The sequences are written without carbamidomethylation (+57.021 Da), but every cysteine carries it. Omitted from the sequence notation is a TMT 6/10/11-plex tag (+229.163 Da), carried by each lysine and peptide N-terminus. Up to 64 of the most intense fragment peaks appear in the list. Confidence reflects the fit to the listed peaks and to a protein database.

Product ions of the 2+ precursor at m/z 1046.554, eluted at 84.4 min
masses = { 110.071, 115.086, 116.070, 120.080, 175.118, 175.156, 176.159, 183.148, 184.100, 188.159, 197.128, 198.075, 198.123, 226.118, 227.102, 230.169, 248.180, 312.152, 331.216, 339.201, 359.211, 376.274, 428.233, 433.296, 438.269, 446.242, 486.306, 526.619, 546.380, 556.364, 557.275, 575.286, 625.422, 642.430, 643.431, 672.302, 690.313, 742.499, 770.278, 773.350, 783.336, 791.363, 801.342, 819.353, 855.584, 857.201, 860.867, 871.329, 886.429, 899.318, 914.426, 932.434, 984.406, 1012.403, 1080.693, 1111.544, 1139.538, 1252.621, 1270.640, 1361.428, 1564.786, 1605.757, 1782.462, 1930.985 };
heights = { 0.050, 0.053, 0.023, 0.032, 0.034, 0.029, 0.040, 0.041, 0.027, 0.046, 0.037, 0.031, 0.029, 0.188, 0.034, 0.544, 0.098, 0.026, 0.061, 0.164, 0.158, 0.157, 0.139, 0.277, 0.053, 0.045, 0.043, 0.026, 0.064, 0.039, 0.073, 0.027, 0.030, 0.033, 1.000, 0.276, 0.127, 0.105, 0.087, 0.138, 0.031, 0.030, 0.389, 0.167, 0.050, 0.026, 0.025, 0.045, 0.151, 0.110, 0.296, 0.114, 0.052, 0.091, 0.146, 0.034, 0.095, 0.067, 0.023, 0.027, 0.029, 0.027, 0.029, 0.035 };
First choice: ES(ph)EDEIPQLVPIGK
ID confidence: 0.99
Mods: phosphorylation on S2
Formula: C84[13C]8H153N18[15N]2O32P
Theoretical neutral mass: 2091.0906 Da
Backbone bonds with an ion: 10 of 13
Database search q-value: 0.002
Specificity: one end was not made by the enzyme
Peak annotations: 197.128 (int. VP), 198.123 (int. PQ-CO), 226.118 (int. PQ), 230.169 (intact tag), 331.216 (a1), 339.201 (int. IPQ), 359.211 (b1), 376.274 (y1), 428.233 (b2-H3PO4), 433.296 (y2), 438.269 (int. PQLV), 546.380 (y3), 557.275 (b3-H3PO4), 625.422 (y4-H2O), 643.431 (y4), 672.302 (b4-H3PO4), 742.499 (y5), 770.278 (b4), 801.342 (b5-H3PO4), 855.584 (y6), 871.329 (a5), 899.318 (b5), 914.426 (b6-H3PO4), 984.406 (a6), 1012.403 (b6), 1080.693 (y8), 1139.538 (b8-H3PO4), 1252.621 (b9-H3PO4)

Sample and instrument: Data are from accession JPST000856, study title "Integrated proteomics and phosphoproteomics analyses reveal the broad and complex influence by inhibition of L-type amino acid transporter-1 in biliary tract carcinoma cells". The analysed material came from Homo sapiens. The sample: strain: KKU-213; material: biliary tract cancer cells; extract: IMAC phosphopeptide enrichment. The protease here was trypsin. The mass spectrometer used for acquisition was Q Exactive.